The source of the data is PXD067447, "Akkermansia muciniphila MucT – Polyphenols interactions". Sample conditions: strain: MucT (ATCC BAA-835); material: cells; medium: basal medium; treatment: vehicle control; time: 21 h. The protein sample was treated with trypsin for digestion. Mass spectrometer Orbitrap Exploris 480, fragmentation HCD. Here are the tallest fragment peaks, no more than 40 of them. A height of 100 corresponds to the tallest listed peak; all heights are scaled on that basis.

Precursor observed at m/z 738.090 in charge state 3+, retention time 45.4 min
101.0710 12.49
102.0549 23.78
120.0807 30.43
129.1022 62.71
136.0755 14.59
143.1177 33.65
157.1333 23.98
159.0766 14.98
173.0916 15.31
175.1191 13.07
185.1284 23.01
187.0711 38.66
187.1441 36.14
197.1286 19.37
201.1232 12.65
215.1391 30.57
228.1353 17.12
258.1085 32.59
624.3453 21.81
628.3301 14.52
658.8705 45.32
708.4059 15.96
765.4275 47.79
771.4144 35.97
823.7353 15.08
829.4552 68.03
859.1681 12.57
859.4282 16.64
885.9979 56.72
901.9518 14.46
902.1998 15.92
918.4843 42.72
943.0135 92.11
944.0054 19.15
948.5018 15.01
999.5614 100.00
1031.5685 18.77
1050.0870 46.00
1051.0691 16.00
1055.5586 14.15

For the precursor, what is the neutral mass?
Computed: 2211.248 Da. Method: (m/z − 1.00728) × 3.

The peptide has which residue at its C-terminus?
Arginine [R].

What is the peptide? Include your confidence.
ITLNLQNVPLREALEYVAR
Estimated confidence: very strong

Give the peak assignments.
101.0710 Q immonium
102.0549 E immonium
136.0755 Y immonium
157.1333 int. AL-CO
175.1191 y1
185.1284 int. AL
187.1441 a2
197.1286 b2-H2O
215.1391 b2
228.1353 int. LN
658.8705 y11++
708.4059 y12++
765.4275 y13++
829.4552 y14++
885.9979 y15++
943.0135 y16++
999.5614 y17++
1050.0870 y18++

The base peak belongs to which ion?
That peak, m/z 999.5614, is y17++: the last 17 residues (LNLQNVPLREALEYVAR), charge 2+.

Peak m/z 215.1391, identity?
The ion b2 gives the peak at m/z 215.1391; it corresponds to the first 2 residues (IT), charge 1+.

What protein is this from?
Type II and III secretion system protein (Amuc_1638, B2UM14), residues 320 to 338.

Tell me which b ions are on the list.
b2.